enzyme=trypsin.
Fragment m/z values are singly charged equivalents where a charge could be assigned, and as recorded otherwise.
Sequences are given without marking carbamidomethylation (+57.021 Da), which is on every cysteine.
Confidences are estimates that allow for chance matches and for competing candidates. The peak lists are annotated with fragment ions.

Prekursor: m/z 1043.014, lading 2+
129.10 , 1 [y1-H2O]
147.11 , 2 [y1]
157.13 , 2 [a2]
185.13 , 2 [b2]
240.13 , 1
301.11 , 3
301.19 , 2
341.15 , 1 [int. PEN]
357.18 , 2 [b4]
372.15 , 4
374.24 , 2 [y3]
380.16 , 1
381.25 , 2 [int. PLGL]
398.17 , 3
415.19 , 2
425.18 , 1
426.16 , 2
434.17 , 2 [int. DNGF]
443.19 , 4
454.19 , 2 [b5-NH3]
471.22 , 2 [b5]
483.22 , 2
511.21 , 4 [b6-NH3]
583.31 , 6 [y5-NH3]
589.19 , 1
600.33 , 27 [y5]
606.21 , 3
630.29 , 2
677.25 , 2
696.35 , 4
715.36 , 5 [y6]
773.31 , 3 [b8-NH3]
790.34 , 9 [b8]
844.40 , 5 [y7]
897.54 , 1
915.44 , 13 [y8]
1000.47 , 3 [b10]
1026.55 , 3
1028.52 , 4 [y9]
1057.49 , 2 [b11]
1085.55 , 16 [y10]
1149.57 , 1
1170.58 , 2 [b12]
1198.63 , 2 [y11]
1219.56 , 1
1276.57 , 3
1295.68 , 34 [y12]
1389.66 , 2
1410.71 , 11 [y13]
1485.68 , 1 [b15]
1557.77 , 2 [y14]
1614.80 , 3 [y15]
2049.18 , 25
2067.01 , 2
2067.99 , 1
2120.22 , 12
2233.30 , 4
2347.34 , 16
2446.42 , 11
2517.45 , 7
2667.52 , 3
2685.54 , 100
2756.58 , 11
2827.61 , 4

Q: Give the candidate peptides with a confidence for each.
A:
  LAGDNGFDPLGLAEDPENLK | confident, 99%

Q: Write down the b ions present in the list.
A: b2, b4, b5, b8, b10, b11, b12 and b15.

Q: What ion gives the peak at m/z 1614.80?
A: The peak at m/z 1614.80 comes from y15, that is, the last 15 residues (GFDPLGLAEDPENLK), charge 1+.